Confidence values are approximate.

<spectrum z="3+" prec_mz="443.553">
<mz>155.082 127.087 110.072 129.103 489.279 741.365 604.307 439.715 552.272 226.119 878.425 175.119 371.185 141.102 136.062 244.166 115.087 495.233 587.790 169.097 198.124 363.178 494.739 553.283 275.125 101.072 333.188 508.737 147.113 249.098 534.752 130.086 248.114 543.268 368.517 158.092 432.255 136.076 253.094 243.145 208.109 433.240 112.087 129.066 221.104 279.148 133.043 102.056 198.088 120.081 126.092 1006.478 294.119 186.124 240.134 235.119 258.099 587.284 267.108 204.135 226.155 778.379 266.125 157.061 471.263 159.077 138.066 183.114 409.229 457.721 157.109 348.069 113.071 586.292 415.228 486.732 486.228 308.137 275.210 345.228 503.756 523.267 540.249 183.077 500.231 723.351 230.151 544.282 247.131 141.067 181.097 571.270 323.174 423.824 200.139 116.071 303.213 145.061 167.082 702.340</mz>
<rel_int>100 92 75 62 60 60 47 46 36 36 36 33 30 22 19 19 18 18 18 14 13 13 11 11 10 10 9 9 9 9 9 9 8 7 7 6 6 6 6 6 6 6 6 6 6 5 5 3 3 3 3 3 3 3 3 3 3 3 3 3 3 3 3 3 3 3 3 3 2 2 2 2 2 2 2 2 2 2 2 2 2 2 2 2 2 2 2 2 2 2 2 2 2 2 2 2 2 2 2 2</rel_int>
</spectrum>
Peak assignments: 175.119 is y1 +R, 345.228 is y3 +GL, 432.255 is y4 +S, 489.279 is y5 +G, 604.307 is y6 +D, 741.365 is y7 +H, 371.185 is y7(2+), 878.425 is y8 +H, 439.715 is y8(2+), 1006.478 is y9 +Q, 552.272 is y10(2+) +P, 368.517 is y10(3+), 587.790 is y11(2+) +A, 155.082 is b2 +GP, 226.119 is b3 +A, 323.174 is b4 +P, 363.178 is b7(2+) +QHH, 157.109 is y1-H2O, 158.092 is y1-NH3, 415.228 is y4-NH3, 471.263 is y5-H2O, 586.292 is y6-H2O, 587.284 is y6-NH3, 723.351 is y7-H2O, 494.739 is y9-H2O(2+), 495.233 is y9-NH3(2+), 543.268 is y10-H2O(2+), 208.109 is b3-H2O, 127.087 is a2, 198.124 is a3, 141.102 is internal PA-CO, 145.061 is internal GS, 169.097 is internal PA, 247.131 is internal HH-CO, 253.094 is internal HD, 266.125 is internal QH, 275.125 is internal HH, 101.072 is immonium Q, 110.072 is immonium H, 112.087 is immonium R-NH3
Candidate: GPAPQHHDGSGLR (very high, 99%)
Modifications: none; Elemental formula: C55H85N21O18; Calculated mass: 1327.6381 Da; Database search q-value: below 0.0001; Protein's organism: Neurospora crassa

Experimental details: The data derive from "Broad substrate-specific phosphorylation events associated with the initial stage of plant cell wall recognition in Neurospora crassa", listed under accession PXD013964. The sample analysed here came from Neurospora crassa. Experimental condition: strain: FGSC 2489; genotype: wild type; medium: Vogel's salts, pre-grown on 2% sucrose; treatment: D-galacturonic acid + L-rhamnose; dose: 1 mM each; time: 2 minute. Digestion of the proteins employed trypsin. These spectra were measured on Q Exactive.